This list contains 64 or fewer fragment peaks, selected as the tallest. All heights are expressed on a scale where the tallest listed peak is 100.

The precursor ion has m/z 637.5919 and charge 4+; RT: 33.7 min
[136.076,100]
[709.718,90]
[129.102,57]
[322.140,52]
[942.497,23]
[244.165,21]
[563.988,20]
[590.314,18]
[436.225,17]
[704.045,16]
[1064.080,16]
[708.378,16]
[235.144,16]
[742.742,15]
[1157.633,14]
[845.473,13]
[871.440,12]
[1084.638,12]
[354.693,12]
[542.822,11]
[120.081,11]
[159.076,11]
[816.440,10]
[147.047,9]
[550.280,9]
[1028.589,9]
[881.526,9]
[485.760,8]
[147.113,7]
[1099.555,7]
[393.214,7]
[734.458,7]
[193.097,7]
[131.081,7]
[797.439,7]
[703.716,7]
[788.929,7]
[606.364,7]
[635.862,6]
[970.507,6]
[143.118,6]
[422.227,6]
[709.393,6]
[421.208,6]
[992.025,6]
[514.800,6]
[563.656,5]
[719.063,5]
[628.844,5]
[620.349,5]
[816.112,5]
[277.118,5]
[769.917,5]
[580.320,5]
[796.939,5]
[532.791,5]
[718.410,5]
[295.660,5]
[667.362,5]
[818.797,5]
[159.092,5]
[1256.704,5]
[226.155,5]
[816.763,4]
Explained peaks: 120.08 -> imm. F, 129.10 -> y1-H2O, 131.08 -> a2, 136.08 -> imm. Y, 147.11 -> y1, 159.08 -> b2, 226.16 -> y2-H2O, 244.17 -> y2, 277.12 -> internal EF, 322.14 -> b3, 393.21 -> a4, 421.21 -> b4, 514.80 -> y8²⁺, 580.32 -> internal PGRTPA, 606.36 -> y5, 620.35 -> y10-NH3²⁺, 709.72 -> y18³⁺, 734.46 -> y6, 742.74 -> y19³⁺, 881.53 -> y7, 1028.59 -> y8, 1064.08 -> y18²⁺, 1157.63 -> y9, 1256.70 -> y10
Peptide call: TGYVPGRTPAQYVEFFKKYAPK [99%]
Chemical formula: C122H179N29O31
Theoretical neutral mass: 2546.3322 Da
Intensity explained: 57%
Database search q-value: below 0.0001
Measured neutral mass: 2546.338 Da
Order not shown by the fragments: T1-G2, P5-Y12, K18-A20

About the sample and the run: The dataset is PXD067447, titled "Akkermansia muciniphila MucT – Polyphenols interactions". The sample was sourced from Akkermansia muciniphila ATCC BAA-835. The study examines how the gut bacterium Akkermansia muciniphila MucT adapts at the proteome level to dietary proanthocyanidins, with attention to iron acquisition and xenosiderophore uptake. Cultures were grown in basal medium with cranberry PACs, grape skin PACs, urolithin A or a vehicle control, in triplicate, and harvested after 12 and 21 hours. Sample conditions: strain: MucT (ATCC BAA-835); material: cells; medium: basal medium; treatment: vehicle control; time: 21 h. The proteins had been digested by trypsin. MS2 spectra: HCD, acquired on Orbitrap Exploris 480.